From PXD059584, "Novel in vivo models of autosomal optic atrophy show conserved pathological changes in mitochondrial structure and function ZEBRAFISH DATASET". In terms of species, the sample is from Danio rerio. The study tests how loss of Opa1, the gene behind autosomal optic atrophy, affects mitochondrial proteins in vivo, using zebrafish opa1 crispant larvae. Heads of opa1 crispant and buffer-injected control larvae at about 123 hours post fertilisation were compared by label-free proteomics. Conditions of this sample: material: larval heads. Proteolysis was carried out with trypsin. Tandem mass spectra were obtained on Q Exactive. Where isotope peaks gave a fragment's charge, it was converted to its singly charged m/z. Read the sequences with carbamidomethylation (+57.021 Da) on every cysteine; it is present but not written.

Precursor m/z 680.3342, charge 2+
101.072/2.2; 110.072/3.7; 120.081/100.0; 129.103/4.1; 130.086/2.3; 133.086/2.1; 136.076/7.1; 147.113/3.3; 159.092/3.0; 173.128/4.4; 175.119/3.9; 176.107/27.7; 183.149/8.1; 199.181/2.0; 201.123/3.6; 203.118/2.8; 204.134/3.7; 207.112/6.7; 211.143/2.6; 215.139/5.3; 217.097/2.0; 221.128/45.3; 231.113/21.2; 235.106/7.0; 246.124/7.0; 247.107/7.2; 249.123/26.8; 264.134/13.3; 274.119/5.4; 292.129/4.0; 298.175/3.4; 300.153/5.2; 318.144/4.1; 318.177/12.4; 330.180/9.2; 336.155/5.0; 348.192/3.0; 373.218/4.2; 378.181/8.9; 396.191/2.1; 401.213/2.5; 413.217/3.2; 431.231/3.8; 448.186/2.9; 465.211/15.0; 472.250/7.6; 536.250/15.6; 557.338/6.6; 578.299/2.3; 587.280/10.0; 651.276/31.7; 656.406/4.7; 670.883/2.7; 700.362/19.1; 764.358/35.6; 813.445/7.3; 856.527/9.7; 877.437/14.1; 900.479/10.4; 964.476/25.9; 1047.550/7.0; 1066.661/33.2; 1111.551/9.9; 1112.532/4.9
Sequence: FTFSLLDAM(+15.99)NGK
Match confidence: 0.99
Mods: oxidation on M9
Monoisotopic mass: 1358.6540 Da
Intensity explained: 73%
Backbone bonds with an ion: 10 of 11
Species: Danio rerio
Peak labels:
Imm-F	120.08
y1-H2O	129.10
y1-NH3	130.09
y1	147.11
int(SL-CO)	173.13
int(SL)	201.12
y2	204.13
int(FS-CO)	207.11
int(FS-H2O)	217.10
a2	221.13
b2-H2O	231.11
int(FS)	235.11
b2	249.12
int(LDA)	300.15
int(TFS-H2O)	318.14
y3	318.18
int(FSL-H2O)	330.18
int(TFS)	336.16
int(FSL)	348.19
b3-H2O	378.18
b3	396.19
y4-CH4SO	401.21
y4-NH3	448.19
y4	465.21
y5-CH4SO	472.25
y5	536.25
b5-H2O	578.30
y6-CH4SO	587.28
y6	651.28
y7-CH4SO	700.36
y7	764.36
y8-CH4SO	813.45
y8	877.44
y9-CH4SO	900.48
y9	964.48
y10-CH4SO	1047.55
y10	1111.55